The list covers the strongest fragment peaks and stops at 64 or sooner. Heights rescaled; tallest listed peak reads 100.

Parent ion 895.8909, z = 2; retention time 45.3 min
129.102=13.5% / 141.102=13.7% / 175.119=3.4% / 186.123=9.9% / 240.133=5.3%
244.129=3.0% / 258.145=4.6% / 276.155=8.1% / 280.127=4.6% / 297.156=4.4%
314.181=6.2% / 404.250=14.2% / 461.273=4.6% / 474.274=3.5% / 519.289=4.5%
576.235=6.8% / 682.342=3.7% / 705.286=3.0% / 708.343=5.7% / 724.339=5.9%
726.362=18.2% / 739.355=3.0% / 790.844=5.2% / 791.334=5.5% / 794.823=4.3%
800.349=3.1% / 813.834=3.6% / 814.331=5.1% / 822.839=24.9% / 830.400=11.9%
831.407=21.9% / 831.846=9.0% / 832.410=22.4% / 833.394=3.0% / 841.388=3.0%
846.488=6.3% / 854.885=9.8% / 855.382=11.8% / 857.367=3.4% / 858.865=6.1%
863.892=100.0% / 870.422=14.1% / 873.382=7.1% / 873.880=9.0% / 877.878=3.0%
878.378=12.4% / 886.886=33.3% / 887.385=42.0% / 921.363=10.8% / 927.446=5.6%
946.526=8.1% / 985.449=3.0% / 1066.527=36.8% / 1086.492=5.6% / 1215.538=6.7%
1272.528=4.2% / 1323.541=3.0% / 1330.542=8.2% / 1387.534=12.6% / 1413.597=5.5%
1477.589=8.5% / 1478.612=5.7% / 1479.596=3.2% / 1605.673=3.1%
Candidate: K[Carbamidomethyl]QM[Oxidation]DETDSTYDKEK
ID confidence: 40%
Next best: [Carbamidomethyl]-KQM[Oxidation]DETDSTYDKEK (confidence 40%); something unlisted (confidence 20%)
Observed mass: 1789.767 Da
Ion assignments for the first candidate:
129.102=13.5% = y1-H2O / 141.102=13.7% = ? / 175.119=3.4% = ? / 186.123=9.9% = ? / 240.133=5.3% = ?
244.129=3.0% = ? / 258.145=4.6% = y2-H2O / 276.155=8.1% = y2 / 280.127=4.6% = ? / 297.156=4.4% = b2-NH3
314.181=6.2% = b2 / 404.250=14.2% = y3 / 461.273=4.6% = ? / 474.274=3.5% = ? / 519.289=4.5% = ?
576.235=6.8% = ? / 682.342=3.7% = y5 / 705.286=3.0% = b5 / 708.343=5.7% = ? / 724.339=5.9% = ?
726.362=18.2% = ? / 739.355=3.0% = ? / 790.844=5.2% = ? / 791.334=5.5% = ? / 794.823=4.3% = y13-NH3^2+
800.349=3.1% = ? / 813.834=3.6% = b13-H2O^2+ / 814.331=5.1% = b13-NH3^2+ / 822.839=24.9% = b13^2+ / 830.400=11.9% = ?
831.407=21.9% = ? / 831.846=9.0% = ? / 832.410=22.4% = ? / 833.394=3.0% = ? / 841.388=3.0% = ?
846.488=6.3% = ? / 854.885=9.8% = ? / 855.382=11.8% = ? / 857.367=3.4% = b7-CH4SO / 858.865=6.1% = ?
863.892=100.0% = precursor-CH4SO^2+ / 870.422=14.1% = y7 / 873.382=7.1% = ? / 873.880=9.0% = ? / 877.878=3.0% = ?
878.378=12.4% = ? / 886.886=33.3% = precursor-H2O^2+ / 887.385=42.0% = precursor-NH3^2+ / 921.363=10.8% = b7 / 927.446=5.6% = ?
946.526=8.1% = ? / 985.449=3.0% = y8 / 1066.527=36.8% = ? / 1086.492=5.6% = y9 / 1215.538=6.7% = y10
1272.528=4.2% = ? / 1323.541=3.0% = b11-CH4SO / 1330.542=8.2% = ? / 1387.534=12.6% = b11 / 1413.597=5.5% = y12-CH4SO
1477.589=8.5% = y12 / 1478.612=5.7% = ? / 1479.596=3.2% = ? / 1605.673=3.1% = y13

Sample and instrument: Sample conditions: organism: Synechococcus; treatment: cyanophage infection. Protease used: trypsin. Instrument = Q Exactive; fragmentation = HCD.